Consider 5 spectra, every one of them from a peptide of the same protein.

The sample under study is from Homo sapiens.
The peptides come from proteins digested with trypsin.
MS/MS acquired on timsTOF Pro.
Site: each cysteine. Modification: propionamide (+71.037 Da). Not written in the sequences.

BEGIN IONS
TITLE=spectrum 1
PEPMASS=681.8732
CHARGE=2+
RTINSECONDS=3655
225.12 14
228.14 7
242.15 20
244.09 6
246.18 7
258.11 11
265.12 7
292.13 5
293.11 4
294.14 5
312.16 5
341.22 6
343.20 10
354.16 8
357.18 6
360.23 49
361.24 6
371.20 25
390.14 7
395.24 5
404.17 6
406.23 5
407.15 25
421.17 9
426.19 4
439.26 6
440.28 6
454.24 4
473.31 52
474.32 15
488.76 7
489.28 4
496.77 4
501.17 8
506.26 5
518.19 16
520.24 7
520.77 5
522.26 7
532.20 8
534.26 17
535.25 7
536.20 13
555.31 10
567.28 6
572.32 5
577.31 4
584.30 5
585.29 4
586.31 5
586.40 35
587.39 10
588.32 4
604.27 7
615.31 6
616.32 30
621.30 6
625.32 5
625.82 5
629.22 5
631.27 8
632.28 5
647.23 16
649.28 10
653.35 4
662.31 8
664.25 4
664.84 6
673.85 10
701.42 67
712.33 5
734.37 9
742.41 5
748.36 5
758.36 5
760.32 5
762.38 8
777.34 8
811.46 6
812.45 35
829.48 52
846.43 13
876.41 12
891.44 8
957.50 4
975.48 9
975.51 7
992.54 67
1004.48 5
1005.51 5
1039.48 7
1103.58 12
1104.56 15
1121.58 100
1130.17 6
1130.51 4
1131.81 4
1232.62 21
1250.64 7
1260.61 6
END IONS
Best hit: LQEYQDLLNVK
Certainty: secure
Peak assignments:
  1121.58 y9
  701.42 y6
  992.54 y8
  473.31 y4
  829.48 y7
  360.23 y3
  586.40 y5
  812.45 y7-NH3
  616.32 y10-H2O^2
  407.15 int(YQD)
  371.20 b3
  1232.62 y10-NH3
  242.15 b2
  534.26 b4
  1104.56 y9-NH3
  225.12 b2-NH3
  536.20 int(EYQD)
  1103.58 y9-H2O
  258.11 int(QE)
  343.20 a3
  421.17 int(QEY)
  777.34 b6
  662.31 b5
  354.16 b3-NH3
  246.18 y2
  975.51 y8-NH3
  265.12 int(EY-CO)
  244.09 int(QD)
  811.46 y7-H2O
  357.18 int(QDL)
  440.28 int(LLNV)
  625.32 y10^2
  506.26 a4
  406.23 y7-H2O^2
  760.32 b6-NH3
  496.77 y8^2
  293.11 int(EY)

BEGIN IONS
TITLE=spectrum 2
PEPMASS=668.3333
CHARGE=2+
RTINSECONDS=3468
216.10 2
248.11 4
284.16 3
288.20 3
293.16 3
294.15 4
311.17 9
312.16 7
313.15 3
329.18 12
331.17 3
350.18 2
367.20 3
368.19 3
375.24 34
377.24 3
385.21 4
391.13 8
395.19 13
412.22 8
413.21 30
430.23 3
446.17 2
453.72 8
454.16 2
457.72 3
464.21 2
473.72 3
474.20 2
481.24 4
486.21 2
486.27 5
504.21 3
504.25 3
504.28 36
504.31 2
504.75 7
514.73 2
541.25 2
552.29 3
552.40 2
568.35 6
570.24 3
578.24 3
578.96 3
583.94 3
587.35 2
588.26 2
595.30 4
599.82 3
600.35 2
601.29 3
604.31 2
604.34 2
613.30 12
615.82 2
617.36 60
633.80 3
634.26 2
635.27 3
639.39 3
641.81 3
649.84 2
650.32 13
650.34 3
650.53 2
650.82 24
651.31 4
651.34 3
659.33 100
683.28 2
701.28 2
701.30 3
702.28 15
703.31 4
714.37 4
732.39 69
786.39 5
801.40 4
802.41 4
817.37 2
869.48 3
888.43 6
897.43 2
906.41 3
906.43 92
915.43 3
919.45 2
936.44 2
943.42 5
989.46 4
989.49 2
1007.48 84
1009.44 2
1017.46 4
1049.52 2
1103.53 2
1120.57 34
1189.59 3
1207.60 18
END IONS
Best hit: QSLTCDLESLR
Certainty: secure
Peak assignments:
  659.33 p-H2O^2
  906.43 y7
  1007.48 y8
  732.39 y6
  617.36 y5
  504.28 y4
  1120.57 y9
  375.24 y3
  413.21 b4-NH3
  1207.60 y10
  702.28 b6-NH3
  329.18 b3
  311.17 b3-H2O
  453.72 y7^2
  412.22 b4-H2O
  391.13 int(TCD)
  312.16 b3-NH3
  888.43 y7-H2O
  486.27 y4-H2O
  943.42 b8-H2O
  714.37 y6-H2O
  989.46 y8-H2O
  595.30 y10-H2O^2
  430.23 b4
  504.25 y8^2
  504.21 int(LTCD)
  1189.59 y10-H2O
  288.20 y2
  701.28 b6-H2O
  604.31 y10^2
  216.10 b2
  1103.53 y9-NH3

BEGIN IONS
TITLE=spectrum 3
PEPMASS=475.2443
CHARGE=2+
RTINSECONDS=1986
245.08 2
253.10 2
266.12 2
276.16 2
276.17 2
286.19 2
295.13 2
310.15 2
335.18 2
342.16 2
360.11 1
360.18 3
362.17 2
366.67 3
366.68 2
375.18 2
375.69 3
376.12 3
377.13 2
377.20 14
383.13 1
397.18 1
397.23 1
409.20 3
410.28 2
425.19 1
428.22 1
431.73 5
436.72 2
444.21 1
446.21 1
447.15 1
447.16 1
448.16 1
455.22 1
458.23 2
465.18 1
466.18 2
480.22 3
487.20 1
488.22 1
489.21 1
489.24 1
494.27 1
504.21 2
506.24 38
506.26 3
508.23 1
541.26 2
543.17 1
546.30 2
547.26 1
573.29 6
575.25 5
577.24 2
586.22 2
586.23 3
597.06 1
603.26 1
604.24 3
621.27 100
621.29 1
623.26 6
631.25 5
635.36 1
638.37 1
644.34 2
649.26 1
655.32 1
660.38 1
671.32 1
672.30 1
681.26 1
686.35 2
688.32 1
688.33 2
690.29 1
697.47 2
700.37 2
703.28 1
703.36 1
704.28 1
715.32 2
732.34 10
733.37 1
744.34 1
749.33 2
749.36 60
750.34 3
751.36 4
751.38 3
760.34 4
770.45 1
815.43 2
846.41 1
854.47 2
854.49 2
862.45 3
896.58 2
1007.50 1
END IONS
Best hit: SLKDEMAR
Certainty: secure
Peak assignments:
  621.27 y5
  749.36 y6
  506.24 y4
  377.20 y3
  732.34 y6-NH3
  573.29 b5
  431.73 y7^2
  376.12 int(DEM)
  862.45 y7
  604.24 y5-NH3
  366.67 y6-NH3^2
  375.18 y6^2
  504.21 int(KDEM)
  603.26 y5-H2O
  489.21 y4-NH3
  447.16 int(DEMA)
  488.22 y4-H2O

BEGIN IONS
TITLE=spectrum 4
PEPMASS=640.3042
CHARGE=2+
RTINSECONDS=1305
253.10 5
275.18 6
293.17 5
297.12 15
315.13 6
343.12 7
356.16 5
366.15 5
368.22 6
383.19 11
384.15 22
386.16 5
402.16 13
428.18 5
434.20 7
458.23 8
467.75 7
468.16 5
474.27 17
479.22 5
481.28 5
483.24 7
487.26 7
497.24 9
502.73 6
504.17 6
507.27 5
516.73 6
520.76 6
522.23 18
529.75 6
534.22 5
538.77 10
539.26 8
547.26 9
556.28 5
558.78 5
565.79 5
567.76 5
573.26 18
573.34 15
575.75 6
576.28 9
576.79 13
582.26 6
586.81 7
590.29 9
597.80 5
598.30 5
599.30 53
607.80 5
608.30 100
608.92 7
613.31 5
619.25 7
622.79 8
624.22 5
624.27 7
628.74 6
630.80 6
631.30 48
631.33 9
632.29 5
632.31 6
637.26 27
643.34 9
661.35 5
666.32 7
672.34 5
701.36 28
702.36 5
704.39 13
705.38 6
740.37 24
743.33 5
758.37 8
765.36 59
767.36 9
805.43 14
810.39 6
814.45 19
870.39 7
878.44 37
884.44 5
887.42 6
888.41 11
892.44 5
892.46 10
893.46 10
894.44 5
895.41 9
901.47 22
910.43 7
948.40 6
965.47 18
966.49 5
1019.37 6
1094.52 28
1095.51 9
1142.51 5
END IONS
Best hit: EGQSLKDEM[Oxidation]AR
Certainty: secure
Peak assignments:
  608.30 p-CH4SO^2
  765.36 y6
  631.30 p-H2O^2
  878.44 y7
  701.36 y6-CH4SO
  637.26 y5
  740.37 b7-H2O
  901.47 y8-CH4SO
  384.15 b4-H2O
  814.45 y7-CH4SO
  522.23 y4
  965.47 y8
  573.26 y5-CH4SO
  297.12 b3-H2O
  402.16 b4
  383.19 y6^2
  538.77 y9-NH3^2
  547.26 y9^2
  643.34 b6
  497.24 b5-H2O
  758.37 b7
  483.24 y8^2
  870.39 b8-NH3
  619.25 y5-H2O
  887.42 b8
  315.13 b3

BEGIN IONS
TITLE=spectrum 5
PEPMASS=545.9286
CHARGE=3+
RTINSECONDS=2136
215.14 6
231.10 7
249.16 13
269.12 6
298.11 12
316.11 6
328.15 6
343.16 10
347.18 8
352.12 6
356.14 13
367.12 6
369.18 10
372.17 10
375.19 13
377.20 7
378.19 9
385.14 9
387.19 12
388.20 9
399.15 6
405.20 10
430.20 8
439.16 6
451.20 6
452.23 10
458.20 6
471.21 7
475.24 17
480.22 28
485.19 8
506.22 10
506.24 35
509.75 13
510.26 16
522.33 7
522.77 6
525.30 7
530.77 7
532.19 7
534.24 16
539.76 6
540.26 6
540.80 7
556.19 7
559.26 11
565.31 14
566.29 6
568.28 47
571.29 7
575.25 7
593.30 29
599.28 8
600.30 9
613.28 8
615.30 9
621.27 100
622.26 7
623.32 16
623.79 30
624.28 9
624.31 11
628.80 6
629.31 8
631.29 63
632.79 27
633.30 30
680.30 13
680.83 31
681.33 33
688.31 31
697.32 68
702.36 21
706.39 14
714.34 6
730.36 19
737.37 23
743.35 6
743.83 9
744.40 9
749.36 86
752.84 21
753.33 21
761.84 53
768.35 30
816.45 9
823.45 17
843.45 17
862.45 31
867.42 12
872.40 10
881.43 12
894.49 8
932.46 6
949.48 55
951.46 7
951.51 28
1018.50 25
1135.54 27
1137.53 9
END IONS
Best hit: LEEEGQ[Deamidated]SLKDEMAR
Certainty: secure
Peak assignments:
  621.27 y5
  749.36 y6
  697.32 y12^2
  949.48 y8
  761.84 y13^2
  568.28 y10^2
  506.24 y4
  688.31 y12-H2O^2
  862.45 y7
  633.30 y11^2+i
  623.79 y11-H2O^2
  632.79 y11^2
  1135.54 y10
  753.33 y13-NH3^2
  752.84 y13-H2O^2
  475.24 y8^2
  375.19 y6^2
  387.19 int(GQ[Deamidated]SL)
  298.11 int(EEG-H2O)
  559.26 y10-H2O^2
  372.17 b3
  624.28 y11-NH3^2
  530.77 y9-H2O^2
  377.20 y3
  540.26 p-NH3^3
  932.46 y8-NH3
  539.76 y9^2
  215.14 a2
  316.11 int(EEG)

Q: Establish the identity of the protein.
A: Glial fibrillary acidic protein (GFAP, P14136).

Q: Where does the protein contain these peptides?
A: QSLTCDLESLR (290-300), LEEEGQSLKDEMAR (331-344), EGQSLKDEMAR (334-344), SLKDEMAR (337-344), LQEYQDLLNVK (346-356).

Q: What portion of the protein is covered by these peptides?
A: Coverage: 36 of 432 residues, 8%.